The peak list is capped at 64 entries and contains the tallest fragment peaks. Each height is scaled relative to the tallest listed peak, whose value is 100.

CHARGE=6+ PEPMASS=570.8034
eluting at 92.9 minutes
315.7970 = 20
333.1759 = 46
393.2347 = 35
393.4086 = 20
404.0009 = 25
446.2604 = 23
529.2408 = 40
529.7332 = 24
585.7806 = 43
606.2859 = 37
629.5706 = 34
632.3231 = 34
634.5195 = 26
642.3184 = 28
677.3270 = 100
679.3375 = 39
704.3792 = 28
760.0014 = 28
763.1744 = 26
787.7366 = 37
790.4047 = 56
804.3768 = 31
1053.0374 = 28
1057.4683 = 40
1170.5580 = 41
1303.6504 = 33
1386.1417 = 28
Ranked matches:
1. RHVFGESDELIGQKVSHALAEGLGVIAC(cam)IGEK, fairly confident, 90%
Mods: carbamidomethylation on C28 | Theoretical neutral mass: 3418.7667 Da | Precursor mass error: +2.9 ppm | Intensity explained: 55% | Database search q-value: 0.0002 | Order taken from the database: R1-V3, F4-E9, G12-G22, L23-V25, G30-K32
Fragment ions: 333.1759 [y_3]; 446.2604 [y_4]; 606.2859 [y_5]; 677.3270 [y_6]; 790.4047 [y_7]; 393.2347 [b_3]; 1057.4683 [b_9]; 529.2408 [b_9++]; 1170.5580 [b_10]; 585.7806 [b_10++]; 642.3184 [b_11++]; 787.7366 [b_22+++]

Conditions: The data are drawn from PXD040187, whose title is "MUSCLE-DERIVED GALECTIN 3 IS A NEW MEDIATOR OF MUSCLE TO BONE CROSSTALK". The origin of the sample is Mus musculus. The digest was prepared with trypsin. The measurements were made on Q Exactive.